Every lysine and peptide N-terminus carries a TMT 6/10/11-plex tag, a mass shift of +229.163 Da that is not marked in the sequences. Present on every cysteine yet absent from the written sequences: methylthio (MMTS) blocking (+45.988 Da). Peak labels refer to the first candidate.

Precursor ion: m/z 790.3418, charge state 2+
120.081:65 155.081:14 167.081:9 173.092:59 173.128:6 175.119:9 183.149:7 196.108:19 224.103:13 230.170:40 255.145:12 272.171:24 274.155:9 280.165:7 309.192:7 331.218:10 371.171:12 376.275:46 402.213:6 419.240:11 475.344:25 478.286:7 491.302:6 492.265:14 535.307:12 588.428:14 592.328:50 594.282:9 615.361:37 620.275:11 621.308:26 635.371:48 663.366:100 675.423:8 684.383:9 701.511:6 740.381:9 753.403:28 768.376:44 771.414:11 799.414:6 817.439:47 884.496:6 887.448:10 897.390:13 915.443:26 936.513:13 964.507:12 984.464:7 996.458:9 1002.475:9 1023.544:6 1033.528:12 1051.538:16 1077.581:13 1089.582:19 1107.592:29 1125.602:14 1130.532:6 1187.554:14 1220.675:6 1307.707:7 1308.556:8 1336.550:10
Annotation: immonium F at 120.081, y2 at 173.092, b4 at 768.376, intact tag at 230.170, b5 at 915.443, b3 at 621.308, b8 at 1187.554, b2 at 492.265, y2-H2O at 155.081, b9 at 1336.550, a5 at 887.448, b6 at 1002.475, a4 at 740.381, a9 at 1308.556, b6-H2O at 984.464, b7 at 1130.532
Matches:
  FDEFFSQGCAPG, probability 0.99
Elemental formula: C68[13C]4H99N14[15N]O21S2
Monoisotopic mass: 1578.6686 Da
Intensity explained: 31%
Bonds covered: 9 of 11
Measured neutral mass: 1578.669 Da
Cleavage: one end was not made by the enzyme
Stretches of unproven order: F1-D2, P11-G12

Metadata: The sample under study is from Mus musculus. Enzyme used for proteolysis: trypsin. Measurements were performed with Orbitrap Fusion Lumos as the instrument.